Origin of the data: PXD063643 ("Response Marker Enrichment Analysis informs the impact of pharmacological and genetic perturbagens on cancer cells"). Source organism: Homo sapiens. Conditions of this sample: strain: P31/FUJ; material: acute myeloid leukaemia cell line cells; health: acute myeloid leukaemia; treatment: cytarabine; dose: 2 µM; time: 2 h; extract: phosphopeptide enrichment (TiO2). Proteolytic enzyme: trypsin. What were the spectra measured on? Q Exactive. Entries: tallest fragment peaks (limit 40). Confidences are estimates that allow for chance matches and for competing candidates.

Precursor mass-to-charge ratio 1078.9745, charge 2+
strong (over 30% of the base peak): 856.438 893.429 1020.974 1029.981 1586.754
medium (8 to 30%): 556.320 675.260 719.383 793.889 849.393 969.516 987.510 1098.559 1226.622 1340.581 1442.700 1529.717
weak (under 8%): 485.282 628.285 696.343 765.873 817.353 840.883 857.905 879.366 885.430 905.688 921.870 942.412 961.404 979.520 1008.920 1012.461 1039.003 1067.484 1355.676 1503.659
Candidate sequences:
- SWAQGSSEQELHYAS(ph)LQR - high, 99%
Mods: phosphorylation on S15 | Chemical formula: C89H134N27O34P | Calculated mass: 2155.9324 Da | Precursor mass error: +0.9 ppm | Bond coverage: 5 of 17 | Protein match: Leukocyte-specific transcript 1 protein (LST1, O00453) | Taxon: Homo sapiens | Precursor neutral mass: 2155.934 Da
Ion assignments: 485.282 is y4-H3PO4 | 556.320 is y5-H3PO4 | 719.383 is y6-H3PO4 | 793.889 is y14-H3PO4^2 | 817.353 is y6 | 856.438 is y7-H3PO4 | 857.905 is y15-H3PO4^2 | 893.429 is y16-H3PO4^2 | 942.412 is y16^2 | 961.404 is b9 | 969.516 is y8-H3PO4 | 1029.981 is precursor-H3PO4^2 | 1067.484 is y8 | 1098.559 is y9-H3PO4 | 1226.622 is y10-H3PO4 | 1340.581 is b12 | 1355.676 is y11-H3PO4 | 1442.700 is y12-H3PO4 | 1503.659 is b13 | 1529.717 is y13-H3PO4 | 1586.754 is y14-H3PO4